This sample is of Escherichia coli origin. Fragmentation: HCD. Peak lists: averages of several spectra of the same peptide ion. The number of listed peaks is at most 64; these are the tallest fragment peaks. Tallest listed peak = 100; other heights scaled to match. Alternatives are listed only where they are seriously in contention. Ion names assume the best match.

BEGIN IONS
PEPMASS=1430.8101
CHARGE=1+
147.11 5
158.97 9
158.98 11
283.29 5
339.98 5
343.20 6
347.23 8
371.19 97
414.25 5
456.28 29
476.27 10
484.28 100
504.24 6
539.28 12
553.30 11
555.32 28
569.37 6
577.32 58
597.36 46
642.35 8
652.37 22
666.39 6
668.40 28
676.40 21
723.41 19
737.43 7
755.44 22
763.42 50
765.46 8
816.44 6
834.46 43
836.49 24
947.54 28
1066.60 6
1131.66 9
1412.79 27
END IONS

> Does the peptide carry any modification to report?
No, none to report.

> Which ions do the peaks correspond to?
147.11 is y_1, 343.20 is a_4, 347.23 is y_3, 371.19 is b_4, 456.28 is a_5, 476.27 is y_4, 484.28 is b_5, 569.37 is a_6, 577.32 is y_5, 597.36 is b_6, 668.40 is b_7, 676.40 is y_6, 737.43 is b_8-H2O, 755.44 is b_8, 763.42 is y_7, 816.44 is y_8-H2O, 834.46 is y_8, 836.49 is b_9-H2O, 947.54 is y_9, 1066.60 is b_11-H2O, 1131.66 is y_11, 1412.79 is p-H2O

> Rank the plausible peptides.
{"ALDAIIASVTESLK": "99%"}